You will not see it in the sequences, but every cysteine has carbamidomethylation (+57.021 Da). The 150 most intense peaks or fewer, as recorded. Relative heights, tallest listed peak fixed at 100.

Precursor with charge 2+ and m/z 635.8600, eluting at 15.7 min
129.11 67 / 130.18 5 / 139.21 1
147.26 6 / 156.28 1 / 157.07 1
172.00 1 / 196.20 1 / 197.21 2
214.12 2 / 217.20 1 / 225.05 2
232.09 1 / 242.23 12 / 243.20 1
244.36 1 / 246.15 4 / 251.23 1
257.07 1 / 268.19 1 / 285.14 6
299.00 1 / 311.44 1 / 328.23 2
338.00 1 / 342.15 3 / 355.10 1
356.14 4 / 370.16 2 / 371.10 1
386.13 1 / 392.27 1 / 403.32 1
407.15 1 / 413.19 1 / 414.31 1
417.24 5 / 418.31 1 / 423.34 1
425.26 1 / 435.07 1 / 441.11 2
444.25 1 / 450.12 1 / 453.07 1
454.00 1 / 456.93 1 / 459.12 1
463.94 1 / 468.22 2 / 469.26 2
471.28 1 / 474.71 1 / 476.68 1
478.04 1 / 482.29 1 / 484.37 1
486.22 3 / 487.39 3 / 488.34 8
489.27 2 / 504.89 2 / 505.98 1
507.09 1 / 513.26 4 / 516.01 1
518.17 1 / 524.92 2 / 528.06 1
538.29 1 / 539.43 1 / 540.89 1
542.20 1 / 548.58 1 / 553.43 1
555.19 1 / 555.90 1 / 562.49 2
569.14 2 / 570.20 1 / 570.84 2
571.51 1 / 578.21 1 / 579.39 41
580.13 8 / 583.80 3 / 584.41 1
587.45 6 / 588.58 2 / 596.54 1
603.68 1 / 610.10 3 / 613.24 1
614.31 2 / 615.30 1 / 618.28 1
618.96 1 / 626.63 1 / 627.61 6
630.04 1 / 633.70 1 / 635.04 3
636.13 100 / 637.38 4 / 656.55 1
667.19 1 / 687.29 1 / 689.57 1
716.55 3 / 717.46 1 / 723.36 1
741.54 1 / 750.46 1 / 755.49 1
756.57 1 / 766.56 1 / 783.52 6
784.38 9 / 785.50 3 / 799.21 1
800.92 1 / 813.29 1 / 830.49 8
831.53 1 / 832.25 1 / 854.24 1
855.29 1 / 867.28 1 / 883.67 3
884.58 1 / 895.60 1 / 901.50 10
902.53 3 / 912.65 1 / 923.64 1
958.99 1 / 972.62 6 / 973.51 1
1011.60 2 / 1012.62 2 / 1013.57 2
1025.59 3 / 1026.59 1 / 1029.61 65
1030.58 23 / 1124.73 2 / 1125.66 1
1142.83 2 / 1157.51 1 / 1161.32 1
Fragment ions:
147.26,y1+
246.15,y2+
417.24,y4+
488.34,y5+
587.45,y6+
716.55,y7+
830.49,y8+
901.50,y9+
972.62,y10+
1029.61,y11+
579.39,y12++
242.23,b2+
370.16,b4+
783.52,b8+
1025.59,b11+
1124.73,b12+
129.11,y1-H2O+
1011.60,y11-H2O+
1012.62,y11-NH3+
418.31,y4+ isotope
489.27,y5+ isotope
588.58,y6+ isotope
717.46,y7+ isotope
831.53,y8+ isotope
902.53,y9+ isotope
973.51,y10+ isotope
1013.57,y11-NH3+ isotope
1026.59,b11+ isotope
1030.58,y11+ isotope
1125.66,b12+ isotope
Interpretation: IKGAANEVAGNVK, 99%
Modifications: none
Molecular formula: C54H95N17O18
Error: +1.1 ppm
Intensity explained: 51%
Taxon: Methylorubrum extorquens

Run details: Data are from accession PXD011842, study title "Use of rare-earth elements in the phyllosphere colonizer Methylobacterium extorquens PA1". The analysed material came from Methylorubrum extorquens PA1. Experimental condition: strain: PA1; material: bacterial cells; setting: in planta (Arabidopsis thaliana phyllosphere). The digestion used trypsin. Spectra were recorded on Orbitrap Fusion using HCD fragmentation. The fragment scans are low resolution (about ±0.5 m/z).